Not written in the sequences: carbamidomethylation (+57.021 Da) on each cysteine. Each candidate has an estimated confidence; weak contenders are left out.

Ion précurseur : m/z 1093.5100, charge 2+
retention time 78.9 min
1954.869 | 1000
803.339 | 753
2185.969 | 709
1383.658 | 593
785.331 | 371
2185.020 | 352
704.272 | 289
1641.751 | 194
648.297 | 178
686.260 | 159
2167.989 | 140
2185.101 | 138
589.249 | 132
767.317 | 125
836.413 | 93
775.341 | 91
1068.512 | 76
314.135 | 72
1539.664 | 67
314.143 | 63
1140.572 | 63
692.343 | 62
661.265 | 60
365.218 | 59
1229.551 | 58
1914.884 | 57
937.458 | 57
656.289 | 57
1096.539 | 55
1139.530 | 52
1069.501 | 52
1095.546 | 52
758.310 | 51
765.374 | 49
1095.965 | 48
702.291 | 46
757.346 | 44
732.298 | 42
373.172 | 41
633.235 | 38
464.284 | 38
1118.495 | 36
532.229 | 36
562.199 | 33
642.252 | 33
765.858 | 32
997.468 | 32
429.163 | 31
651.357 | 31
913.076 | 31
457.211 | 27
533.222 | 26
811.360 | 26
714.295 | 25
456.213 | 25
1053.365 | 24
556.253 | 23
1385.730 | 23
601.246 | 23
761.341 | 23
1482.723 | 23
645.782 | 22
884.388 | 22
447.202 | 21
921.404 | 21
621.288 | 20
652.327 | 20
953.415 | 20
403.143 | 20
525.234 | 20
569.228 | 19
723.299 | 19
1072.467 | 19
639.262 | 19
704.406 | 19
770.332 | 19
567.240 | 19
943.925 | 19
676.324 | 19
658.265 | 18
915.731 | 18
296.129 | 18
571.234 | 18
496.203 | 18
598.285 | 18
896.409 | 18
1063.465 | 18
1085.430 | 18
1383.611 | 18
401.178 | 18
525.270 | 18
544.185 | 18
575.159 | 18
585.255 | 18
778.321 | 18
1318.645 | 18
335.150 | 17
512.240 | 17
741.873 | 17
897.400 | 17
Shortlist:
  AAETTDDVPFAMTADDAVFAK (confident)
Theoretical neutral mass: 2184.9885 Da; Mass error: +7.7 ppm; Protein match: Protein disulfide-isomerase (p4hb, A0A8C9YQC7); Order not fixed by the main ion series: A1-E3, T5-D6, P9-F10, D15-A17, F19-K21
Ion assignments: 365.22 = y3; 373.17 = b4; 403.14 = int(TADD); 447.20 = int(PFAM); 456.21 = b5-H2O; 464.28 = y4; 571.23 = b6-H2O; 589.25 = b6; 686.26 = b7-H2O; 692.34 = y13(2+); 704.27 = b7; 741.87 = y14(2+); 765.37 = y7; 775.34 = a8; 785.33 = b8-H2O; 803.34 = b8; 836.41 = y8; 937.46 = y9; 1068.51 = y10; 1118.50 = b11; 1139.53 = y11; 1383.66 = y13; 1482.72 = y14; 1914.88 = y18
Probable second peptide in the scan: TMPTDPLDSTMTTFPGSMEK [z=2] - 648.30 = y6; 997.47 = y9; 1229.55 = y11; 1539.66 = b14; 1641.75 = y15; 1954.87 = y18

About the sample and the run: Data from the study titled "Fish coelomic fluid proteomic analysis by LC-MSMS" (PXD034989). Proteins were proteolysed with trypsin. Instrument for these spectra: timsTOF Pro.